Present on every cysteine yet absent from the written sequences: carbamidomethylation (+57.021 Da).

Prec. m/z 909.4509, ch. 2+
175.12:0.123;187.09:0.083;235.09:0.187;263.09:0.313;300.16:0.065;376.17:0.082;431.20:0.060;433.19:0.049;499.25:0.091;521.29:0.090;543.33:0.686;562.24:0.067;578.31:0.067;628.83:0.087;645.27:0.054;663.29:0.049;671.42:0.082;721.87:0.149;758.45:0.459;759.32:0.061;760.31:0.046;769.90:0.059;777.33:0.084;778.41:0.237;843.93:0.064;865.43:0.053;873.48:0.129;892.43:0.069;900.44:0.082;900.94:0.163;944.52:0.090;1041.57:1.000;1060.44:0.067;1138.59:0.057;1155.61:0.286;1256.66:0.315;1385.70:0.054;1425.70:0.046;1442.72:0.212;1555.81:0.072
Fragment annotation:
mz,ion
175.12,y(1)
235.09,a(2)
263.09,b(2)
300.16,int(LGE)
376.17,b(3)
431.20,int(MLGE)
433.19,b(4)
499.25,int(PADSK)
521.29,y(10)^2
543.33,y(5)
562.24,b(5)
578.31,y(11)^2
628.83,y(12)^2
645.27,b(6)-H2O
663.29,b(6)
671.42,y(6)
721.87,y(14)^2
758.45,y(7)
759.32,b(7)-H2O
760.31,b(7)-NH3
769.90,y(15)-NH3^2
777.33,b(7)
778.41,y(15)^2
843.93,y(16)^2
873.48,y(8)
900.44,prec-H2O^2
900.94,prec-NH3^2
944.52,y(9)
1041.57,y(10)
1060.44,b(10)
1138.59,y(11)-NH3
1155.61,y(11)
1256.66,y(12)
1385.70,y(13)
1425.70,y(14)-NH3
1442.72,y(14)
1555.81,y(15)
Leading candidate: MMLGETNPADSKPGTIR (near certain)
Modified residues: none
Formula: C75H128N22O26S2
Mass error: +3.3 ppm
Intensity explained: 97%
Cleavages seen: 13 of 16
Residues whose order the peaks leave open: P13-I16

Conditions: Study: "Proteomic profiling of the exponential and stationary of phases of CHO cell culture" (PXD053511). Origin (species): Cricetulus griseus. Experimental condition: strain: CHO-K1GS (non-antibody producing); material: cell pellet; medium: CD FortiCHO with 4 mM L-glutamine; treatment: cycloheximide before harvest; dose: 100 µg/ml for 5 min; time: 96 h (exponential phase). The peptides result from digestion with trypsin. MS/MS on Orbitrap Eclipse, fragmentation by HCD.